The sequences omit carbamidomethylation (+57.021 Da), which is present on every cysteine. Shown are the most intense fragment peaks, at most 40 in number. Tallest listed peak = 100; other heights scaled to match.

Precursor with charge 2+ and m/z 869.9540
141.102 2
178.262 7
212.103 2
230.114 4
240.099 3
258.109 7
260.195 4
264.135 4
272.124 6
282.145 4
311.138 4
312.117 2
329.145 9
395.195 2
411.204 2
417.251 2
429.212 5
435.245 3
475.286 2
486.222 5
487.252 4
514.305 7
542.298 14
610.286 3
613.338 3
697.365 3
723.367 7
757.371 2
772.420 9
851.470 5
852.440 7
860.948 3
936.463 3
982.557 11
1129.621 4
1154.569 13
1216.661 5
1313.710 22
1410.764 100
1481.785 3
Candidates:
1. QEAPPSFLPPEASQLK, probability 99%
Modified residues: none | Molecular formula: C79H123N19O25 | Theoretical neutral mass: 1737.8938 Da | Error: -0.2 ppm | Explained intensity: 79% | Bond coverage: 10 of 15 | Species: Mus musculus | Precursor neutral mass: 1737.893 Da | Order not shown by the fragments: Q1-E2, P10-A12, S13-Q14, L15-K16
Matched peaks:
mz,ion
1410.764,y13
1313.710,y12
542.298,PPSFL internal
982.557,y9
329.145,b3
772.420,y7
258.109,b2
852.440,b8-H2O
851.470,y8-H2O
1216.661,y11
429.212,PPSF internal
264.135,PPS-H2O internal
282.145,PPS internal
260.195,y2
311.138,b3-H2O
1129.621,y10
230.114,a2
1481.785,y14
610.286,b6
435.245,y8++
860.948,prec-H2O++
240.099,b2-H2O
697.365,y13-NH3++
395.195,EAPP internal
475.286,y4
312.117,b3-NH3

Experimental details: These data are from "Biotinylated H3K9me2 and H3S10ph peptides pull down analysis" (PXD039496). Organism: Mus musculus. Conditions of this sample: strain: EGFP-SSC cell line; material: spermatogonial stem cell lysate; time: 48 h differentiation co-culture; extract: biotin-streptavidin peptide pull-down, on-bead digest. Digestion: trypsin. Acquisition was done on Orbitrap Fusion Lumos. Charge deconvolution was applied to those fragments whose charge was readable.